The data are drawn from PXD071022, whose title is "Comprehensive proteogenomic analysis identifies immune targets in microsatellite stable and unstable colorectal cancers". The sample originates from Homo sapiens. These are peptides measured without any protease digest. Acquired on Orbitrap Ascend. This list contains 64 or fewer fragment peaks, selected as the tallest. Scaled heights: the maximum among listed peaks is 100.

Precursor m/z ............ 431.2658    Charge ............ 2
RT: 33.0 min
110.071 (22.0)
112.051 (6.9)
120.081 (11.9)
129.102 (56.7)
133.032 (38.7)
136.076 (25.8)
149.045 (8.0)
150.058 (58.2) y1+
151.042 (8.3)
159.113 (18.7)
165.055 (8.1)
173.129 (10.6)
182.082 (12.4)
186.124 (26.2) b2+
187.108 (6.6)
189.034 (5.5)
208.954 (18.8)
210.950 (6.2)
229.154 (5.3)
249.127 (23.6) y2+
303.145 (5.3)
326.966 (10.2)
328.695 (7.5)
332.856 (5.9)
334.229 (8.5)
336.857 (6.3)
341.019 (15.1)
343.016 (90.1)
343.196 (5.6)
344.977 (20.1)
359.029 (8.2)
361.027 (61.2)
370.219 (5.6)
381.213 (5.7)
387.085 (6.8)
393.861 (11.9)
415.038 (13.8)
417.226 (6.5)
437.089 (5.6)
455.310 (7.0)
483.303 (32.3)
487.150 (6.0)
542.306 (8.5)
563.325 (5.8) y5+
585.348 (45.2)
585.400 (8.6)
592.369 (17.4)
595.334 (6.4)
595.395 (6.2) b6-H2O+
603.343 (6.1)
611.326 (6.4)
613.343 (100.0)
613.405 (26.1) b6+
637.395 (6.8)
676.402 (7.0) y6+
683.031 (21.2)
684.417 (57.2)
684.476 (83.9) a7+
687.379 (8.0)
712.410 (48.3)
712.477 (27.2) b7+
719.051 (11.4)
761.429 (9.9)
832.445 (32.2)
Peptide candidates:
#1 GKIKSVVM - high, 90%
Modifications: none
Chemical formula: C38H72N10O10S
Precursor mass error: +2.0 ppm
Cleavages seen: 4 of 7
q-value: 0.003
Source protein: Methylcytosine dioxygenase TET3 (TET3, O43151)
Location: 288-295
Taxon: Homo sapiens
Order not shown by the fragments: G1-K2, K4-V6